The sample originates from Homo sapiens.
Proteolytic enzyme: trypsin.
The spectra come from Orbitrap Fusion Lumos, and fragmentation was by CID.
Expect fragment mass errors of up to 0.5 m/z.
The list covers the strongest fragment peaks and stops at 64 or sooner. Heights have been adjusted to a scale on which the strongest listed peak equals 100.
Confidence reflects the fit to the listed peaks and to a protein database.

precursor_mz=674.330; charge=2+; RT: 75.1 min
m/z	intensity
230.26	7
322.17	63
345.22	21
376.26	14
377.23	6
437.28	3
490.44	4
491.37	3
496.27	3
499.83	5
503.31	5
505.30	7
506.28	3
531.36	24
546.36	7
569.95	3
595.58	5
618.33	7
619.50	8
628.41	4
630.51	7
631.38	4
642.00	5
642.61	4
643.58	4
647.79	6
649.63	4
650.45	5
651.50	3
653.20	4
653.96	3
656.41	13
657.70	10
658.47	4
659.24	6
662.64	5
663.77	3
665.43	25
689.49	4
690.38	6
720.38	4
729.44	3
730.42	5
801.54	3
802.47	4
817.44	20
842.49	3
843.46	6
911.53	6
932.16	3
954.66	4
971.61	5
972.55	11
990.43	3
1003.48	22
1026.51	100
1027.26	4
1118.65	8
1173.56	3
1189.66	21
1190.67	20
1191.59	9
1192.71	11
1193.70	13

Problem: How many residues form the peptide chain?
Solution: The peptide has 9 residues.

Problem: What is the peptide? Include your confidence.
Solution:
1. [TMT6plex]-DWPPGEDFR	0.98

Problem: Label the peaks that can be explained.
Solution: y2 at 322.17, b1 at 345.22, y3 at 437.28, a2 at 503.31, b2 at 531.36, b3 at 628.41, precursor-H2O^2 at 665.43, y6 at 720.38, y7 at 817.44, b6 at 911.53, y8 at 1003.48, b7 at 1026.51, b8 at 1173.56

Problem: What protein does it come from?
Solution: Lysine-specific demethylase 3A (KDM3A, Q9Y4C1), residues 1047 to 1055 (other genes whose proteins hold it: 1).